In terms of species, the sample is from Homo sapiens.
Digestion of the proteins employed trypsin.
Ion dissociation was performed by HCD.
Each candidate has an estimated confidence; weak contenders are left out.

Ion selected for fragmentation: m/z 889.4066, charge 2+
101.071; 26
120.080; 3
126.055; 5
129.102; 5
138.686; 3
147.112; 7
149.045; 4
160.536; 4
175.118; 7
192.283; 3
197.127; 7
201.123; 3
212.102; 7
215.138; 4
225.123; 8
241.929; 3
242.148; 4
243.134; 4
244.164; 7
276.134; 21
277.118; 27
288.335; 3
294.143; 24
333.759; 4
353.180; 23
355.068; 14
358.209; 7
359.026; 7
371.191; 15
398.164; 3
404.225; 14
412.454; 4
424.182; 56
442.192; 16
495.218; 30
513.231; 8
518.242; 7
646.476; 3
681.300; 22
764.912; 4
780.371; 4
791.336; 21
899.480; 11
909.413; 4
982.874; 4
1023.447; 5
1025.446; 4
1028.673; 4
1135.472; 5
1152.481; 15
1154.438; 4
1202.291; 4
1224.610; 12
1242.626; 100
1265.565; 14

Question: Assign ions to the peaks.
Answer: 147.112 [y1 +K], 244.164 [y2 +P], 358.209 [y3 +N], 518.242 [y4 +C[Carbamidomethyl]], 681.300 [y5 +Y], 780.371 [y6 +V], 909.413 [y7 +E], 1023.447 [y8 +N], 1152.481 [y9 +E], 1265.565 [y10 +L], 442.192 [b4], 513.231 [b5 +A], 129.102 [y1-H2O], 1135.472 [y9-NH3], 424.182 [b4-H2O], 495.218 [b5-H2O], 101.071 [imm Q]

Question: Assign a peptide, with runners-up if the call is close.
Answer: [Gln->pyro-Glu]-QTQTALENEVYC[Carbamidomethyl]NPK 0.99

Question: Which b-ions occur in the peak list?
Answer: b4 and b5.

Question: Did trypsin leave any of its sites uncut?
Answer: There are none.